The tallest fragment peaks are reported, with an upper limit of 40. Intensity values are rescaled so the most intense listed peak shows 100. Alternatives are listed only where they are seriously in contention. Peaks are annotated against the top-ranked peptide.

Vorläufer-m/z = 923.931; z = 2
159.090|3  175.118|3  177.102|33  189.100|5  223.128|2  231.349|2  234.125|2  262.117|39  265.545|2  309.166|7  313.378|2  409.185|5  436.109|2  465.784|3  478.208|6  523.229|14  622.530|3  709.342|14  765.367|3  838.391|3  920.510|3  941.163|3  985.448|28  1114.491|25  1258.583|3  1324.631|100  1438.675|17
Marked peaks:
m/z 175.118: y1
m/z 709.342: y5
m/z 838.391: y6
m/z 985.448: y7
m/z 1114.491: y8
m/z 1324.631: y10
m/z 1438.675: y11
m/z 262.117: b2
m/z 409.185: b3
m/z 523.229: b4
m/z 177.102: a1
m/z 234.125: a2
m/z 159.090: imm(W)
Interpretation: (+57.02)-FGFNPLEFENFSWR (70%); else none of these (30%)

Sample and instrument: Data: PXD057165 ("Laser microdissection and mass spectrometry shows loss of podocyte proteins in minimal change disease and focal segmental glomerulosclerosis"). Species sampled: Homo sapiens. The sample: material: kidney glomeruli (laser-microdissected, FFPE biopsy); clinical group: membranous nephropathy. Digestion of the proteins employed trypsin. Spectra were acquired on Q Exactive.